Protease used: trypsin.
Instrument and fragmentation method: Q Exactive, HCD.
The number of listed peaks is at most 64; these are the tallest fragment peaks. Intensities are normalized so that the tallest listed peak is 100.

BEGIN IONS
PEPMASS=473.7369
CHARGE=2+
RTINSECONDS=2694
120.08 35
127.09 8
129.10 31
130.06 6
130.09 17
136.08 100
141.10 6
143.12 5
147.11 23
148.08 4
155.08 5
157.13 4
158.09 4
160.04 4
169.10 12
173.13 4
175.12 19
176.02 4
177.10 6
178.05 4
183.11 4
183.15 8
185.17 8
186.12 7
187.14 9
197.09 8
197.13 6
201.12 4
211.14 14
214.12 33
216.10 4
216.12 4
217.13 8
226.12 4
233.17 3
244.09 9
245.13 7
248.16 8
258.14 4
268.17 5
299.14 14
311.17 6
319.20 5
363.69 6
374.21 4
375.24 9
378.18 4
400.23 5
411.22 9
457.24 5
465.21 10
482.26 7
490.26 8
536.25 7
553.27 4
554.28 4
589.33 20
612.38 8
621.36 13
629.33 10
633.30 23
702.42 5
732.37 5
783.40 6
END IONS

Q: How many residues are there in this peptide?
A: A total of 8 residues.

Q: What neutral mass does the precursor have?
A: The neutral mass is 945.459 Da, from (m/z − 1.00728) × 2.

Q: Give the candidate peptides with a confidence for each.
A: YGPFYATK
Chance of being right: 99%

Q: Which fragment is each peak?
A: 120.08 (imm(F)), 129.10 (y(1)-H2O), 130.09 (y(1)-NH3), 136.08 (imm(Y)), 147.11 (y(1)), 248.16 (y(2)), 319.20 (y(3)), 363.69 (y(6)^2+), 465.21 (b(4)), 482.26 (y(4)), 629.33 (y(5)), 783.40 (y(7))

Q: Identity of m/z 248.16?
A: mz=248.16; ion=y(2); description=the last 2 residues (TK), charge 1+

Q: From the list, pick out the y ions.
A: y1, y2, y3, y4, y5, y6 and y7.

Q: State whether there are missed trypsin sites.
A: No.

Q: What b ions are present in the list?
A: b4.